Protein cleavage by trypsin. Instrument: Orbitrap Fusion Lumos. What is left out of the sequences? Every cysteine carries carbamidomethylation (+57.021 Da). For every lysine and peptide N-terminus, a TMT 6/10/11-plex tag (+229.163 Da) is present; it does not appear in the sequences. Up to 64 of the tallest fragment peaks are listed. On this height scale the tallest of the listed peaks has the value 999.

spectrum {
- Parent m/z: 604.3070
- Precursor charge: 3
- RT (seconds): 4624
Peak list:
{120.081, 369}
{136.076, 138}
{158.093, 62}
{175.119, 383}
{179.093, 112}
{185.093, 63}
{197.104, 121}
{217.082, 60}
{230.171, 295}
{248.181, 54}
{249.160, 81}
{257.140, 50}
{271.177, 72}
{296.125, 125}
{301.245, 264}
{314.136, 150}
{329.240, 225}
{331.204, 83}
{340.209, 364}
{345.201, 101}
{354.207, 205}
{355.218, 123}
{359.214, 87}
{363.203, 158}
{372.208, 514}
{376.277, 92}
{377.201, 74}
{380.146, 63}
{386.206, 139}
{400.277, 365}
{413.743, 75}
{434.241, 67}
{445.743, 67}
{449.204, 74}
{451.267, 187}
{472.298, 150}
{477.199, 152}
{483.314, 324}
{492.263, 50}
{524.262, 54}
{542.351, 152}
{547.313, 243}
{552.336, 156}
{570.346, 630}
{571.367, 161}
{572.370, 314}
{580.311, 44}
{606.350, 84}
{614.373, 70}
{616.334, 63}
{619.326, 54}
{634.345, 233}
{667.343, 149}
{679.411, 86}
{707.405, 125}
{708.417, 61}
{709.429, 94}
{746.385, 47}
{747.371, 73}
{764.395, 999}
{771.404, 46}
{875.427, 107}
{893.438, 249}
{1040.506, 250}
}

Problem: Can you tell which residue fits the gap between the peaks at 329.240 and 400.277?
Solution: Taking the difference yields 71.037, in agreement with alanine (A), residue mass 71.037.

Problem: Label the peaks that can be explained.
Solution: {"175.119": "y1 +R", "451.267": "y3 +YI", "580.311": "y4 +E", "667.343": "y5 +S", "764.395": "y6 +P", "893.438": "y7 +E", "1040.506": "y8 +F", "329.240": "b1 +V", "400.277": "b2 +A", "547.313": "b3 +M[+15.9949]", "634.345": "b4 +S", "771.404": "b5 +H", "386.206": "b5^2", "524.262": "b7^2 +FE", "158.093": "y1-17", "271.177": "y2-17", "434.241": "y3-17", "746.385": "y6-18", "747.371": "y6-17", "875.427": "y7-18", "483.314": "b3-64", "570.346": "b4-64", "616.334": "b4-18", "707.405": "b5-64", "377.201": "b5-18^2", "301.245": "a1", "606.350": "a4", "185.093": "int PS", "217.082": "int SE", "296.125": "int EPS-18", "314.136": "int EPS", "380.146": "int SEY", "477.199": "int PSEY", "120.081": "imm. F", "136.076": "imm. Y", "230.171": "intact tag"}

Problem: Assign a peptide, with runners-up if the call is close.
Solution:
1) VAM[+15.9949]SHFEPSEYIR (99%)

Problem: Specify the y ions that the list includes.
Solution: y1, y3, y4, y5, y6, y7 and y8.

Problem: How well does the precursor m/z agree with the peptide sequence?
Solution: The calculated m/z is 604.3047, so the error is +3.8 ppm.

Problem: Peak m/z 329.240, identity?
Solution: Ion b1 is the peak at m/z 329.240: the first residue (V), charge 1+.

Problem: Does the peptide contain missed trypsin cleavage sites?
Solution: No.